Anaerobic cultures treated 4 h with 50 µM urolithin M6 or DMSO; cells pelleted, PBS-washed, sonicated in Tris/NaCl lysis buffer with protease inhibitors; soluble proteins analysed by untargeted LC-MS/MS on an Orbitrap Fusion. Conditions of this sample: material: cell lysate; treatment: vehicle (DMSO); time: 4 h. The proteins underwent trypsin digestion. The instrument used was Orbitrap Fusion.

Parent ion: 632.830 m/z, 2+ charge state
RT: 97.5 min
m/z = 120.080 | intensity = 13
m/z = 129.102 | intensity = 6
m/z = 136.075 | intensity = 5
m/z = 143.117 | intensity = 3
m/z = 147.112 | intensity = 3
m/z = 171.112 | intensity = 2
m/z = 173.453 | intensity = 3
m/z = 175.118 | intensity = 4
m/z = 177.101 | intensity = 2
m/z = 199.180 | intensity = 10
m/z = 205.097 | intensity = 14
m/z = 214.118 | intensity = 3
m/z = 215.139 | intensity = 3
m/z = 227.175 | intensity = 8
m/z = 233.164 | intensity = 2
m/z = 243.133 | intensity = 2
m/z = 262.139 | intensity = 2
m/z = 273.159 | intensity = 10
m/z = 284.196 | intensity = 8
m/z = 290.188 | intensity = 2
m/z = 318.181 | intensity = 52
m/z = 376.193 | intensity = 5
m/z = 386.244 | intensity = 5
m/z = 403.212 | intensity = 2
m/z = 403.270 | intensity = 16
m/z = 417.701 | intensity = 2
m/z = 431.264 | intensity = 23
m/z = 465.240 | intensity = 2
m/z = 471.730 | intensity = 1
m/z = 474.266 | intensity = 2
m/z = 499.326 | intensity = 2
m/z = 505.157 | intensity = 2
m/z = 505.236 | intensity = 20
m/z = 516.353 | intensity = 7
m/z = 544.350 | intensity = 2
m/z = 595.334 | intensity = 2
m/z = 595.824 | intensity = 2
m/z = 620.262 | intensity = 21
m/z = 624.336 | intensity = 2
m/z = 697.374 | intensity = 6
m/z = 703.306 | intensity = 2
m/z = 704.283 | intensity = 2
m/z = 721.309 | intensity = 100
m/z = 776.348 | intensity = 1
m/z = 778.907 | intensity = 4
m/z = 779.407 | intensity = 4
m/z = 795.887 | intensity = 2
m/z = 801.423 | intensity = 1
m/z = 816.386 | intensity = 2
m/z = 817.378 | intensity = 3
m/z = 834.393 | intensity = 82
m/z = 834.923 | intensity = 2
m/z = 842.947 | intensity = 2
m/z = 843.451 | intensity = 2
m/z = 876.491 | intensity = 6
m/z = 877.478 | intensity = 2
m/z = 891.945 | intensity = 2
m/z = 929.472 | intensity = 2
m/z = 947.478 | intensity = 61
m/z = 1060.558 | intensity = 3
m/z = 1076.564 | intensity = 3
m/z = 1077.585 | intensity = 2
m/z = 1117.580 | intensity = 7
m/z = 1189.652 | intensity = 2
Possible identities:
  FGILITDESNR - near certain, 99%
PTMs: none
Elemental formula: C55H89N15O19
Calculated mass: 1263.6459 Da
Stretches of unproven order: S9-N10
Peak assignments:
ion	m/z
y1	175.118
y3	376.193
y4	505.236
y5	620.262
y6	721.309
y7	834.393
y7(2+)	417.701
y8	947.478
y9	1060.558
y10	1117.580
b2	205.097
b3	318.181
b4	431.264
b5	544.350
y6-H2O	703.306
y6-NH3	704.283
y7-H2O	816.386
y8-H2O	929.472
y8-H2O(2+)	465.240
a2	177.101
a3	290.188
a4	403.270
a5	516.353
internal-GI-CO	143.117
internal-GI	171.112
internal-IL-CO	199.180
internal-IT	215.139
internal-IL	227.175
internal-GIL	284.196
F immonium	120.080